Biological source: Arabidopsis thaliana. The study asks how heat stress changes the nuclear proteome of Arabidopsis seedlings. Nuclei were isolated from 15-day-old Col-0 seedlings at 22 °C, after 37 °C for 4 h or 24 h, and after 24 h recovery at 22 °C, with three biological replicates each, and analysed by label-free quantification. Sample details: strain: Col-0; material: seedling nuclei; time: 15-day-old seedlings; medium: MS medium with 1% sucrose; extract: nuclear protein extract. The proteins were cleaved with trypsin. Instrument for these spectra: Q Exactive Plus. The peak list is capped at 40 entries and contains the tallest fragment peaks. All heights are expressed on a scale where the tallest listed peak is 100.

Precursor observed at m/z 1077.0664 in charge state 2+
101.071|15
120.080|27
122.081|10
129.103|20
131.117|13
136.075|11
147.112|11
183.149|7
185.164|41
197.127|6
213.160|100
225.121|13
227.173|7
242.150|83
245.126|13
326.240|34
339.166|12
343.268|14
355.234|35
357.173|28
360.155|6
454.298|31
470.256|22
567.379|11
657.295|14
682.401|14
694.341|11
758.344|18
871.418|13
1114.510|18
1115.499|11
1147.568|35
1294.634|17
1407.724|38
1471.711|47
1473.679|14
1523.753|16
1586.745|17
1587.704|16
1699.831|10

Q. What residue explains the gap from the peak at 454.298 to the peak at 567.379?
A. A residue mass of 113.084, that of leucine or isoleucine (L/I), matches the observed gap of 113.081.

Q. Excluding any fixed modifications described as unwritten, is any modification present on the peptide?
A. Yes. On the peptide: oxidation on M15.

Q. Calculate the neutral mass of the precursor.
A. In daltons, 2152.118, from (m/z − 1.00728) × 2.

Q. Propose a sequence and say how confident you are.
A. VLLQLDPFLNELTSM(+15.99)FEK (prob. 99%)

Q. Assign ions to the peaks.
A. imm Q at 101.071; imm F at 120.080; y_1-H2O at 129.103; y_1 at 147.112; a_2 at 185.164; b_2 at 213.160; internal-LL at 227.173; internal-LQ at 242.150; internal-PF at 245.126; b_3 at 326.240; internal-LLQ at 355.234; internal-DPF at 360.155; b_4 at 454.298; b_5 at 567.379; y_5 at 657.295; b_6 at 682.401; y_6-CH4SO at 694.341; y_6 at 758.344; y_7 at 871.418; y_9 at 1114.510; y_12 at 1471.711; y_13 at 1586.745; y_14 at 1699.831

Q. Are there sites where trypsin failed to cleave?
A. Zero.